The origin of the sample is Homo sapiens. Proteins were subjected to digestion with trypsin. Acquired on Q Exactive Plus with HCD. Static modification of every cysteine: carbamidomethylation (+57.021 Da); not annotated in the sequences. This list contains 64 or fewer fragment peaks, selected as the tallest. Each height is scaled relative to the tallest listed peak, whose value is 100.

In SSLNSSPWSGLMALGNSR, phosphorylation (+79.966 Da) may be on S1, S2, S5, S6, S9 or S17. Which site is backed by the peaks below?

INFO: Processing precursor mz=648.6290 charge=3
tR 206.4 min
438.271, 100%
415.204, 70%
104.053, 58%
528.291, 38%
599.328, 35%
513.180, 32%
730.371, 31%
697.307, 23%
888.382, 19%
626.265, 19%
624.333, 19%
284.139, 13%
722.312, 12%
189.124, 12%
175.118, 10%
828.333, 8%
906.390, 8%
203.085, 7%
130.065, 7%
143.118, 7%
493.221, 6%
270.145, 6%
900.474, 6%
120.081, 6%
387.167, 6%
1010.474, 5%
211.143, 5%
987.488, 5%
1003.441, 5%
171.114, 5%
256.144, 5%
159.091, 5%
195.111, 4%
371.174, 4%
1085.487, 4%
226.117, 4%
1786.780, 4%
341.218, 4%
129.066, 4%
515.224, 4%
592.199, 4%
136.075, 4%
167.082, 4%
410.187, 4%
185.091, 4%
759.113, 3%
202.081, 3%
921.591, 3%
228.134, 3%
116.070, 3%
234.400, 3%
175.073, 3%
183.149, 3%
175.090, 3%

Evidence: y4 at 513.180, y5 at 626.265 and y6 at 697.307. Fits S17. Does not fit S9. Take y4 at 513.180, y5 at 626.265 and y6 at 697.307: this evidence fits S17 and not S6. Ion evidence (y4 at 513.180, y5 at 626.265 and y6 at 697.307) fits S17, not S5. S17 is the site: SSLNSSPWSGLMALGNS(ph)R.

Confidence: 0.99
Peaks accounted for: 104.053 = M immonium, 143.118 = internal GL-CO, 159.091 = W immonium, 167.082 = internal SP-H2O, 171.114 = internal GL, 175.073 = b2, 175.090 = internal MA-CO, 175.118 = y1, 185.091 = internal SP, 202.081 = internal NS, 203.085 = internal MA, 228.134 = internal LN, 256.144 = internal PW-CO, 270.145 = b3-H2O, 284.139 = internal PW, 415.204 = y4-H3PO4, 513.180 = y4, 528.291 = y5-H3PO4, 599.328 = y6-H3PO4, 626.265 = y5, 697.307 = y6, 730.371 = y7-H3PO4, 828.333 = y7, 900.474 = y9-H3PO4, 987.488 = y10-H3PO4, 1003.441 = b10, 1085.487 = y10